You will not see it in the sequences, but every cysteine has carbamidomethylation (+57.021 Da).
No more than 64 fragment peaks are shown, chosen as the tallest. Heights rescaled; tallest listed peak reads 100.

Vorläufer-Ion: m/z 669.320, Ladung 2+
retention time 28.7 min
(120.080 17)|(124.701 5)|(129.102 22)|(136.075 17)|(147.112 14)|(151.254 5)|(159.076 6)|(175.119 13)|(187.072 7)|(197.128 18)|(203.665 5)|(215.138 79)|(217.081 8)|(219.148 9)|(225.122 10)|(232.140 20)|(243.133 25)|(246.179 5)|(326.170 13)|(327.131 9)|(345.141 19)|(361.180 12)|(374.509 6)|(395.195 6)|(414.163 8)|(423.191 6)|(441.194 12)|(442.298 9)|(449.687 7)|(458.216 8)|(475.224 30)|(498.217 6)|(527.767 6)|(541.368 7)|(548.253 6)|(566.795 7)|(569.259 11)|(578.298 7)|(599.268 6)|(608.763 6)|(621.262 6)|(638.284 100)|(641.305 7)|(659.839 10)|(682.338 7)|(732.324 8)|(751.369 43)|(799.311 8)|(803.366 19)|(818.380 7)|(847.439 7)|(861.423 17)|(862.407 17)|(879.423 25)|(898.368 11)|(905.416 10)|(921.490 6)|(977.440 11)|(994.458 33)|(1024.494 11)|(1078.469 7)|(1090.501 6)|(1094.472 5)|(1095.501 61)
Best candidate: ELTDQIYNEGR
Confidence: 99%
Mods: none
Elemental formula: C56H88N16O22
Cleavages seen: 9 of 10
Protein match: ATP-dependent RNA helicase glh-2 (glh-2, Q966L9)
Protein positions: 640-650
Protein's organism: Caenorhabditis elegans
Ion assignments:
136.075 immonium Y
159.076 EG-CO internal
175.119 y1+
187.072 EG internal
215.138 a2+
217.081 TD internal
225.122 b2-H2O+
232.140 y2+
243.133 b2+
326.170 b3-H2O+
327.131 TDQ-H2O internal
345.141 TDQ internal
361.180 y3+
441.194 b4-H2O+
475.224 y4+
548.253 y9++
569.259 b5-H2O+
621.262 y5-NH3+
638.284 y5+
682.338 b6-H2O+
751.369 y6+
861.423 y7-H2O+
862.407 y7-NH3+
879.423 y7+
977.440 b8+
994.458 y8+
1078.469 y9-NH3+
1095.501 y9+

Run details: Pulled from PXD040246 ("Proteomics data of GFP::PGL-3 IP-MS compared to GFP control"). Sample species: Caenorhabditis elegans. Experimental condition: material: embryos; treatment: heat stress (26 °C); extract: GFP-Trap immunoprecipitation. Digest: trypsin. Measured on Orbitrap Exploris 480 (HCD).